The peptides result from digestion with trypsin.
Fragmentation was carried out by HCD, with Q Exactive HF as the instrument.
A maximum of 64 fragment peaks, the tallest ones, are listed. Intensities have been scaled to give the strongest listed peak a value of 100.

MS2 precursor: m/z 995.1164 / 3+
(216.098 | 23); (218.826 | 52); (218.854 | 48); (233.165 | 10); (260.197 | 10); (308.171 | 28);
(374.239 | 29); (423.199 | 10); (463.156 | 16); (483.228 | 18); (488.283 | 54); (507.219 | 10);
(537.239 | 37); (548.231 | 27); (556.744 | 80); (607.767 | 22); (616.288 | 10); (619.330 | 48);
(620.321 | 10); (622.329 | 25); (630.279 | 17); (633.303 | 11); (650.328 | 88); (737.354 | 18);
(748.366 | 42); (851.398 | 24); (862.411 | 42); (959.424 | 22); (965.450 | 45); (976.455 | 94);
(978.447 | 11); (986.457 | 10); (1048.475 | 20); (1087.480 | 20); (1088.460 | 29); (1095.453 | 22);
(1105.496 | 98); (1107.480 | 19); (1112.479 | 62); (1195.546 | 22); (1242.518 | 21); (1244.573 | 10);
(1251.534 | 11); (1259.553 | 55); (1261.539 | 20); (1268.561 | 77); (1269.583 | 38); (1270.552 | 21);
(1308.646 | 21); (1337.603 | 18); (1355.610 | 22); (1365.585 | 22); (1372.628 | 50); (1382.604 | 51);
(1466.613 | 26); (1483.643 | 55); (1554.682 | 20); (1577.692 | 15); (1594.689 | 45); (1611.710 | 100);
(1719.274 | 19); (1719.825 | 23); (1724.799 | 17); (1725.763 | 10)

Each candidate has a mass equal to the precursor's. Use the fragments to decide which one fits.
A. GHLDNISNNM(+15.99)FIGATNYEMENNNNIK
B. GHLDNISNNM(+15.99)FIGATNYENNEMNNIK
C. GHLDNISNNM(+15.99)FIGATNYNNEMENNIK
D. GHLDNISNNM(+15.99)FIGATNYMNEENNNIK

GHLDNISNNM(+15.99)FIGATNYENNEMNNIK, labeled B. b and y ions matched to peaks: 24 for A, 27 for B, 24 for C and 23 for D.

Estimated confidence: very high, 99%
Fragment matches:
int TN 216.098
y2 260.197
b3 308.171
y3 374.239
b4 423.199
b9++ 483.228
y4 488.283
b5 537.239
b10-NH3++ 548.231
b10++ 556.744
y5 619.330
a6 622.329
b11++ 630.279
b6-NH3 633.303
b6 650.328
b7 737.354
y6 748.366
b8 851.398
y7 862.411
y8-NH3 959.424
b9 965.450
y8 976.455
y9-H2O 1087.480
y9-NH3 1088.460
b10-NH3 1095.453
y9 1105.496
b10 1112.479
b11-CH4SO 1195.546
b11-NH3 1242.518
y10-NH3 1251.534
b11 1259.553
y10 1268.561
b12-NH3 1355.610
y11-NH3 1365.585
b12 1372.628
y11 1382.604
y12-NH3 1466.613
y12 1483.643
y13 1554.682
y14-NH3 1594.689
y14 1611.710
y15 1724.799